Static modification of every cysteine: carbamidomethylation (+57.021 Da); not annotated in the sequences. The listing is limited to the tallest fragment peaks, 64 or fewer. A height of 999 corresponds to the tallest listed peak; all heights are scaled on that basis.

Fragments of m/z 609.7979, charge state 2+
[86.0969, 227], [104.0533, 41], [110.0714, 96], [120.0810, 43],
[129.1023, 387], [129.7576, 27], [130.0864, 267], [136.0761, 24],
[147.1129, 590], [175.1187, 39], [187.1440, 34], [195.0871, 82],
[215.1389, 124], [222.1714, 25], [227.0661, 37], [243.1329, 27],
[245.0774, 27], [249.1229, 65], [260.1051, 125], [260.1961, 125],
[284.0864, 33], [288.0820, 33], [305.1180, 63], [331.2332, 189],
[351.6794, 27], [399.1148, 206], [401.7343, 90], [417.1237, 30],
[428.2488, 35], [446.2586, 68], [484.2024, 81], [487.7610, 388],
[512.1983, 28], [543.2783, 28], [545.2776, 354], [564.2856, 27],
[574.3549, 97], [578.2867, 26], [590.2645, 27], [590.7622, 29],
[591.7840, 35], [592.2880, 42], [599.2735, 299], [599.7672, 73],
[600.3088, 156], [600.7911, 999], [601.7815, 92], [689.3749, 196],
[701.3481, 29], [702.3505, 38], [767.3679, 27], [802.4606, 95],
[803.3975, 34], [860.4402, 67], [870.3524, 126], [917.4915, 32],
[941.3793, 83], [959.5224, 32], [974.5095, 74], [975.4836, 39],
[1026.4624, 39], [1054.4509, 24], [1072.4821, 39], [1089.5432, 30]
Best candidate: EN[Deamidated]GDIDKDALK [99%]
Molecular formula: C50H83N13O22
Monoisotopic mass: 1217.5776 Da
Share of listed intensity explained: 70%
Bond coverage: 10 of 10
Protein's organism: Psylliodes chrysocephalus
Measured neutral mass: 1217.581 Da
Residues the ladder does not order: none
Assignments: immonium L/I at 86.0969 | y1-H2O+ at 129.1023 | y1-NH3+ at 130.0864 | y1+ at 147.1129 | b2-H2O+ at 227.0661 | b2+ at 245.0774 | y2+ at 260.1961 | b3-H2O+ at 284.0864 | N[Deamidated]GD internal at 288.0820 | y3+ at 331.2332 | b4-H2O+ at 399.1148 | y7++ at 401.7343 | b4+ at 417.1237 | y4-H2O+ at 428.2488 | y4+ at 446.2586 | y9++ at 487.7610 | b5-H2O+ at 512.1983 | y10++ at 545.2776 | y5+ at 574.3549 | precursor-H2O++ at 600.7911 | y6+ at 689.3749 | y7+ at 802.4606 | b8-H2O+ at 870.3524 | y8+ at 917.4915 | b9-H2O+ at 941.3793 | y9+ at 974.5095 | b10-H2O+ at 1054.4509 | b10+ at 1072.4821 | y10+ at 1089.5432

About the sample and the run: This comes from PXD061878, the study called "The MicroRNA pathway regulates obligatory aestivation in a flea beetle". The origin of the sample is Psylliodes chrysocephalus. Recorded for this sample: material: whole body, adult females (pool of 4). Protease: trypsin. Note that the data were acquired on Q Exactive with HCD fragmentation.